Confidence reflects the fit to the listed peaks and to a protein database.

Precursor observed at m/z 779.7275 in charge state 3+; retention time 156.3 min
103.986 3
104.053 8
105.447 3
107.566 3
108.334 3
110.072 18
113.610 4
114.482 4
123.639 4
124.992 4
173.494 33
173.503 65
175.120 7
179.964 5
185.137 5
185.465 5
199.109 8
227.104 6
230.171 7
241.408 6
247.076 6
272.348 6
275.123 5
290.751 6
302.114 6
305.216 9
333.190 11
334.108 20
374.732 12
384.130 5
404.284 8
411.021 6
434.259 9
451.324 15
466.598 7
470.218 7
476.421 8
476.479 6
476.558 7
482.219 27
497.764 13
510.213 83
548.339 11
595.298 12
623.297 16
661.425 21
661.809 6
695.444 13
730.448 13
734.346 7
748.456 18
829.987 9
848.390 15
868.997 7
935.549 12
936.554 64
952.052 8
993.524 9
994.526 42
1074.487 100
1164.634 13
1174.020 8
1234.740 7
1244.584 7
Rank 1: [TMTpro]-VSGISMDVAVPENTGQDSAR
Confidence in the match: 99%
Modified residues: a TMTpro tag on the N-terminus | Chemical formula: C90[13C]7H162N26[15N]2O36S | Mass error: +0.2 ppm | Backbone bonds with an ion: 12 of 19 | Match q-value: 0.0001 | From protein: Basement membrane-specific heparan sulfate proteoglycan core protein (Hspg2, E9PZ16) | Organism: Mus musculus
Labelled peaks: 104.053 imm. M, 175.120 y1, 305.216 intact tag, 333.190 y3, 334.108 SMD internal, 404.284 b1, 548.339 b3, 661.425 b4, 730.448 b5-H2O, 734.346 y7, 748.456 b5, 848.390 y8, 994.526 b7, 1074.487 y10, 1164.634 b9, 1244.584 y12

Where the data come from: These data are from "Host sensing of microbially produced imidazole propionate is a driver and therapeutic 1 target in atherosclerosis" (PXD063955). Biological source: Mus musculus. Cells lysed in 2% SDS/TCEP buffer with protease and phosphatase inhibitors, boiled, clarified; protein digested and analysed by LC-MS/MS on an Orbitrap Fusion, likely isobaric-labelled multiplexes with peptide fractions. Proteolysis: trypsin. Fragmentation: HCD; instrument: Orbitrap Fusion.